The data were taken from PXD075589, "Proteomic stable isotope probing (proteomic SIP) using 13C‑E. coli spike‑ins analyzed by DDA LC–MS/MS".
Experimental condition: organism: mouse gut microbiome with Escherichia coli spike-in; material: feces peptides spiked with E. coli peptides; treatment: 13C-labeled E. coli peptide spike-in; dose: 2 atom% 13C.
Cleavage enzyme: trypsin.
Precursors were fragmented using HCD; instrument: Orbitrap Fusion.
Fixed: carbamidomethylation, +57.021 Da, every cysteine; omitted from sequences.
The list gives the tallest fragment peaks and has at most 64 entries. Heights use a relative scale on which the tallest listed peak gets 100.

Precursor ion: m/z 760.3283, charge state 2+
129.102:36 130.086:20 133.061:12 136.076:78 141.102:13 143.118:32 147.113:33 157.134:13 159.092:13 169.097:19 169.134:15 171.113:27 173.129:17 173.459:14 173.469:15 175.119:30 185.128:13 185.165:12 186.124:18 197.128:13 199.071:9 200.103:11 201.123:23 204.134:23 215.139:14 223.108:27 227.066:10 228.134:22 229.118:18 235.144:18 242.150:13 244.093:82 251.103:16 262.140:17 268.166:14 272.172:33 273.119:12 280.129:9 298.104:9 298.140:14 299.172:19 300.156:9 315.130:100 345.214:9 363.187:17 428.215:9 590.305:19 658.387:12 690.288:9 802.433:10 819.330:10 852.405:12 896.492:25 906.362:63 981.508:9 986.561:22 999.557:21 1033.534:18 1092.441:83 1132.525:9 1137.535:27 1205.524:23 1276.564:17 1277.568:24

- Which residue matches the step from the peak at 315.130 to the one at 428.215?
  They sit 113.085 apart, and that matches leucine or isoleucine (L/I) (residue mass 113.084).

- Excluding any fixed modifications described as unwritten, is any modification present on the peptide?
  No modification to report.

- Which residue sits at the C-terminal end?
  R (arginine).

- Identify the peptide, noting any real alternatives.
  DQALWSECEEPR - 99%

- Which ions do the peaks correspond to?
  175.119 [y(1)], 272.172 [y(2)], 690.288 [y(5)], 819.330 [y(6)], 906.362 [y(7)], 1092.441 [y(8)], 1205.524 [y(9)], 1276.564 [y(10)], 244.093 [b(2)], 315.130 [b(3)], 428.215 [b(4)], 227.066 [b(2)-NH3], 298.104 [b(3)-NH3], 159.092 [imm. W], 1277.568 [y(10) isotope]

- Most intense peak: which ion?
  The ion at m/z 315.130 is b(3), corresponding to the first 3 residues (DQA), charge 1+.

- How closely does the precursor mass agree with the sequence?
  Theoretical m/z = 760.3277, thus error = +0.7 ppm.

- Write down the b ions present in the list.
  b2, b3 and b4.